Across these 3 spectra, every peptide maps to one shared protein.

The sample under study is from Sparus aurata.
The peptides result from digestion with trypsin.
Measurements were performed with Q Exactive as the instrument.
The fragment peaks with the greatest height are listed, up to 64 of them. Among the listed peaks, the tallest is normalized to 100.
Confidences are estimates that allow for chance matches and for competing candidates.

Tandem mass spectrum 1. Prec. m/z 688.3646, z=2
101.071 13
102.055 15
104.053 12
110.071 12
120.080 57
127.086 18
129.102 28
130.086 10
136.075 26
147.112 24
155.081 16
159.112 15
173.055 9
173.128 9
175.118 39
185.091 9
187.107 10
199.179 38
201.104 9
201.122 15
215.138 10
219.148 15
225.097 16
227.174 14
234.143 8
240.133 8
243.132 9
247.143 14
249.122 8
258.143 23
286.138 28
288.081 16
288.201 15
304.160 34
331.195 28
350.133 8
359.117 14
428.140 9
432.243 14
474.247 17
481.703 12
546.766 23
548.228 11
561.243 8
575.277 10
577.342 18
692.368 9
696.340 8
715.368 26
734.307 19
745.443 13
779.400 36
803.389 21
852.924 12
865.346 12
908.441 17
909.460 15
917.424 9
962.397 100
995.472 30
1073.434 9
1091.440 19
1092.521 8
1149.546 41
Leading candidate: ILGPSESDAFLAR (near certain, 99%)
Fragment assignments:
120.080 → imm F
1149.546 → y11
175.118 → y1
199.179 → a2
779.400 → y7
995.472 → y9
546.766 → y10(2+)
577.342 → y5
908.441 → y8
102.055 → imm E
227.174 → b2
575.277 → y11(2+)
692.368 → y6
1092.521 → y10
Probable co-eluting peptide: DGIEPMWEDER, 2+, precursor 688.79. Ions: b2 173.055, b3 286.138, y2 304.160, y4 548.228, y5 734.307, y6 865.346, y7 962.397, y8 1091.440

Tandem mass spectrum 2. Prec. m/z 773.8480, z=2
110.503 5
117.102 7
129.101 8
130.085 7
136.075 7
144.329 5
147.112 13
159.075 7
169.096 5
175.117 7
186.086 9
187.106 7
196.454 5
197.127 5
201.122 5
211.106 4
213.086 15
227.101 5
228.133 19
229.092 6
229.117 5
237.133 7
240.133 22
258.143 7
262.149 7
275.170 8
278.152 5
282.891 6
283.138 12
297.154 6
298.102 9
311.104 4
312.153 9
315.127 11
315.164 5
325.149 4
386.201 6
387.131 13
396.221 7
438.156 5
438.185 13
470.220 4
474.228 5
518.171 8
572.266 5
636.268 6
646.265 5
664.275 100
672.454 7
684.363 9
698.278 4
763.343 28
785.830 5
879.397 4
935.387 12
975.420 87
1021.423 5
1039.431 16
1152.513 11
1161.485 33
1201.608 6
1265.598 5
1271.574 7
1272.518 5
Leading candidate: ASVQGEPDVPEC[Carbamidomethyl]MK (near certain, 99%)
Fragment assignments:
664.275 → y5
975.420 → y8
1161.485 → y10
763.343 → y6
240.133 → b3-H2O
228.133 → internal-VQ
213.086 → internal-PD
387.131 → internal-PEC[Carbamidomethyl]
147.112 → y1
438.185 → y3
315.127 → internal-QGE
312.153 → internal-PDV
186.086 → internal-QG
129.101 → y1-H2O
518.171 → internal-PEC[Carbamidomethyl]M
187.106 → internal-SV
130.085 → y1-NH3
159.075 → b2
258.143 → b3
297.154 → internal-SVQ-H2O
386.201 → b4
636.268 → y11-H2O(2+)
227.101 → internal-EP
315.164 → internal-SVQ
572.266 → b6
1272.518 → y11-NH3
169.096 → internal-SV-H2O
197.127 → internal-VP
278.152 → y2
646.265 → y5-H2O
698.278 → internal-PDVPEC[Carbamidomethyl]

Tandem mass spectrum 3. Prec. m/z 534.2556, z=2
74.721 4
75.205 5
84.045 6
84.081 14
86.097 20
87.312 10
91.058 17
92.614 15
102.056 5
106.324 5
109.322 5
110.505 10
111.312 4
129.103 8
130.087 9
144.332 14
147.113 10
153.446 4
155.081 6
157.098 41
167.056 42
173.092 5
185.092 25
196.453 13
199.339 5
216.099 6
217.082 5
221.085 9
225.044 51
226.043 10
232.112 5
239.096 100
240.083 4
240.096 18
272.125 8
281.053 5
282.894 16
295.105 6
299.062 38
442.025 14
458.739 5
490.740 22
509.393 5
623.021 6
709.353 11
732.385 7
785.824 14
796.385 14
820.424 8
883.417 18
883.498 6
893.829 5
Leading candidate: SPSSGM[Oxidation]GSTLK (near certain, 99%)
Fragment assignments:
157.098 → a2
185.092 → b2
490.740 → y10(2+)
86.097 → imm L/I
883.417 → y9
84.081 → imm K-NH3
796.385 → y8
709.353 → y7
147.113 → y1
130.087 → y1-NH3
272.125 → b3
129.103 → y1-H2O
732.385 → y8-CH4SO
458.739 → y10-CH4SO(2+)

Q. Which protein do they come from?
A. Ubiquitin protein ligase E3 component n-recognin 4 (UBR4, A0A671TLH6).